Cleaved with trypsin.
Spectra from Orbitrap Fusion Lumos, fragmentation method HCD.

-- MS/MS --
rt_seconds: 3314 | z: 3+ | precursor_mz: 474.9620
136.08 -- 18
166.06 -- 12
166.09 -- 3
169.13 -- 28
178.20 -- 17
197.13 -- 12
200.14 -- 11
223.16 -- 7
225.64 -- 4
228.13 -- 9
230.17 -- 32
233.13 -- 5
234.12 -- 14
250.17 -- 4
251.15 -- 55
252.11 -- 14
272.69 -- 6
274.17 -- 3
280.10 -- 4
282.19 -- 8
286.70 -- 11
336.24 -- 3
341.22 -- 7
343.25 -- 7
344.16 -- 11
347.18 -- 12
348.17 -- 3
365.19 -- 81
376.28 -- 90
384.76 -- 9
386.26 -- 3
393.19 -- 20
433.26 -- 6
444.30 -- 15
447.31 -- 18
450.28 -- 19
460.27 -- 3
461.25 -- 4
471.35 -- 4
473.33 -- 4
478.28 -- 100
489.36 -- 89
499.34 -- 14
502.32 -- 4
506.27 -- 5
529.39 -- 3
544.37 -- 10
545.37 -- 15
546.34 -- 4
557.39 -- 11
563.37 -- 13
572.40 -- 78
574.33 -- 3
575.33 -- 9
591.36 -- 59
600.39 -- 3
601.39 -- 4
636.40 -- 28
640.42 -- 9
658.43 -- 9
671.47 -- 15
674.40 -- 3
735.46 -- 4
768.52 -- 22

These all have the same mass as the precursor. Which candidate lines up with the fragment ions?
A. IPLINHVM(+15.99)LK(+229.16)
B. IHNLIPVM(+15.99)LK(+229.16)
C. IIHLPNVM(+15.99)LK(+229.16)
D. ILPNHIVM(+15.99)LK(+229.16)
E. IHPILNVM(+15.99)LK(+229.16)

(B)

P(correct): 99%
What each peak is:
169.13  int. PV-CO
197.13  int. PV
200.14  int. NL-CO
223.16  a_2
228.13  int. NL
230.17  whole tag
251.15  b_2
252.11  int. HN
341.22  int. NLI
344.16  int. PVM(+15.99)
347.18  b_3-H2O
348.17  b_3-NH3
365.19  b_3
376.28  y_1
450.28  a_4
460.27  b_4-H2O
461.25  b_4-NH3
471.35  y_2-H2O
478.28  b_4
489.36  y_2
563.37  a_5
572.40  y_3-CH4SO
574.33  b_5-NH3
591.36  b_5
636.40  y_3
671.47  y_4-CH4SO
735.46  y_4
768.52  y_5-CH4SO